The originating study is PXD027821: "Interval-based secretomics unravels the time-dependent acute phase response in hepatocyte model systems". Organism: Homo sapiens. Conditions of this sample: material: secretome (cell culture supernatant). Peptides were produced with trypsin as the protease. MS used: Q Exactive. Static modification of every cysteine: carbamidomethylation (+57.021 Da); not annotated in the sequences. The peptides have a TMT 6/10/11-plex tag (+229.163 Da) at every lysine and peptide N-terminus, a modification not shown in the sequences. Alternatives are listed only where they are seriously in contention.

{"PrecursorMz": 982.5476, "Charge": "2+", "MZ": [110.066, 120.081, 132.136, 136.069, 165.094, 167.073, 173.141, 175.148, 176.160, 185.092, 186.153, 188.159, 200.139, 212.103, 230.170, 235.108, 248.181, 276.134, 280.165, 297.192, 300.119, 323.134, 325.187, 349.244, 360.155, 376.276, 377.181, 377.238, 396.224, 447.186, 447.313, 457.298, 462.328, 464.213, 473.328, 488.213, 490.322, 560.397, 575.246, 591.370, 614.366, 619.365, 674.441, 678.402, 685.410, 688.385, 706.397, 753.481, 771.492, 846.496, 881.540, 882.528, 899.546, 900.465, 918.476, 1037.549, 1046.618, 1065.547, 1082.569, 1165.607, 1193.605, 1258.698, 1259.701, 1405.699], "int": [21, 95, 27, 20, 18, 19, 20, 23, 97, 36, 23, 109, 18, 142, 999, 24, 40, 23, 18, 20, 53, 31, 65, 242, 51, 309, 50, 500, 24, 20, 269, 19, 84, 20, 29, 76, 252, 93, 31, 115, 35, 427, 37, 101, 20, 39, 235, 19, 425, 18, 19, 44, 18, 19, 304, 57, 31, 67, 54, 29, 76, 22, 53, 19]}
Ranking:
  FLESPDFQPNIAK, very strong, 99%
Modifications: only the fixed ones; Error: -0.7 ppm; Intensity explained: 85%; Bonds covered: 11 of 12; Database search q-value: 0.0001; Order not shown by the fragments: P5-D6
Peak identities:
mz,ion
376.276,y1
447.313,y2
560.397,y3
674.441,y4
771.492,y5
899.546,y6
1046.618,y7
1258.698,y9
377.238,b1
490.322,b2
619.365,b3
706.397,b4
918.476,b6
1065.547,b7
1193.605,b8
882.528,y6-NH3
688.385,b4-H2O
900.465,b6-H2O
349.244,a1
462.328,a2
591.370,a3
678.402,a4
1037.549,a7
1165.607,a8
185.092,internal SP
212.103,internal PN
276.134,internal FQ
300.119,internal SPD
325.187,internal PNI
360.155,internal PDF
396.224,internal PNIA
447.186,internal SPDF
488.213,internal PDFQ
120.081,imm(F)
230.170,cleaved tag